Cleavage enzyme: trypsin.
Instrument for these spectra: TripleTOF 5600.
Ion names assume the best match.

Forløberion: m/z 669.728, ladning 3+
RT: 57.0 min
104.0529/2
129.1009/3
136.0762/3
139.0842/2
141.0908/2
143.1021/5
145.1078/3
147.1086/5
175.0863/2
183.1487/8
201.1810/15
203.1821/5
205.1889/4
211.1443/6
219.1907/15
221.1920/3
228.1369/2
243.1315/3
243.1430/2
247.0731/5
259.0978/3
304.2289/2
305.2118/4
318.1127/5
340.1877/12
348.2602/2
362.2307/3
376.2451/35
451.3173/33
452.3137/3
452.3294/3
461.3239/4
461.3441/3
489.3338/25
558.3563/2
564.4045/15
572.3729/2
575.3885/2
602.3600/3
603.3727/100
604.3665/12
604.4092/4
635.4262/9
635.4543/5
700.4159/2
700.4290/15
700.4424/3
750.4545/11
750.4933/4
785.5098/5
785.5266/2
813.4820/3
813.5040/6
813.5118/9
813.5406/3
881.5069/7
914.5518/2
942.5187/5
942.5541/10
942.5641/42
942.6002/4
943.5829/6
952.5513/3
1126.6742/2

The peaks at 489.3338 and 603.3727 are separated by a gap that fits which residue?
Observed 114.0389, residue mass 114.0429, matched to asparagine (N).

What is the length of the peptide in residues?
Length: 13 residues.

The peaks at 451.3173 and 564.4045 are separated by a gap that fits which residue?
The residue matching the gap of 113.0872 is leucine or isoleucine (L/I), residue mass 113.0841.

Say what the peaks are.
104.0529 = M immonium; 183.1487 = int. PL-CO; 211.1443 = int. PL; 243.1315 = int. LE; 247.0731 = int. MD; 305.2118 = whole tag; 318.1127 = int. AMD; 340.1877 = int. PLE; 376.2451 = b1; 451.3173 = y1; 461.3441 = a2; 489.3338 = b2; 564.4045 = y2; 575.3885 = a3; 603.3727 = b3; 700.4290 = b4; 750.4545 = y4; 813.5118 = b5; 881.5069 = y5; 942.5541 = b6; 952.5513 = y6; 1126.6742 = b8

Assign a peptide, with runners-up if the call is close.
[iTRAQ8plex]-AINPLELAMDALK[iTRAQ8plex]
Probability correct: 0.99
Other contenders: none

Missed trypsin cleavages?
Zero.

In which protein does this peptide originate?
Acetylornithine deacetylase (Ahy_B05g079769, A0A444ZAW8), residues 227 to 239.

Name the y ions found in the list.
y1, y2, y4, y5 and y6.

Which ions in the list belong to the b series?
b1, b2, b3, b4, b5, b6 and b8.